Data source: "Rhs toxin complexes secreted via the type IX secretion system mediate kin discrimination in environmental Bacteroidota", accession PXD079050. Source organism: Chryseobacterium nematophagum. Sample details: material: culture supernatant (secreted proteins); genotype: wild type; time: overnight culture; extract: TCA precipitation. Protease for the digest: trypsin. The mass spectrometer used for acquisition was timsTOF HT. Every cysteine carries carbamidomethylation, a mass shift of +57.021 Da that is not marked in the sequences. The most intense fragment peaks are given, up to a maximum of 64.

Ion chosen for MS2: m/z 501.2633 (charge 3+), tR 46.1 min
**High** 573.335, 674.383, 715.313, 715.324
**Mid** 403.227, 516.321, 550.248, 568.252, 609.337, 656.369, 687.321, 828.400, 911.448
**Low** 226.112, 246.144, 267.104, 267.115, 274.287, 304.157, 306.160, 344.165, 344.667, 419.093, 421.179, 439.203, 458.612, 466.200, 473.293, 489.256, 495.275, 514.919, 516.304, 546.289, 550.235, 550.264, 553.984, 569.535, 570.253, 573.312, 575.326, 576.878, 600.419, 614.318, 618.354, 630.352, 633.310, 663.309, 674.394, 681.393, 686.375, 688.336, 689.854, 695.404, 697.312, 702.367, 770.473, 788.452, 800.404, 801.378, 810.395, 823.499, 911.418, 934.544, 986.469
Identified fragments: y(5) = 573.335 | y(6) = 674.383 | b(6) = 715.324 | a(6) = 687.321 | b(7) = 828.400 | y(3) = 403.227 | b(5) = 568.252 | y(6)-H2O = 656.369 | b(8)-H2O = 911.448 | y(11)-H2O++ = 609.337 | y(4) = 516.321 | b(6)-H2O = 697.312 | a(7) = 800.404 | b(5)-H2O = 550.235 | b(9) = 986.469 | y(8) = 934.544 | b(7)-H2O = 810.395 | b(4) = 421.179 | b(2) = 267.104 | y(2) = 304.157 | y(11)++ = 618.354
Ranked matches:
1. EHPGFFITGIVER | 99%
PTMs: none | Calculated mass: 1500.7725 Da | Share of listed intensity explained: 58% | Protein's organism: Chryseobacterium nematophagum | Order not shown by the fragments: E1-H2, P3-G4, E12-R13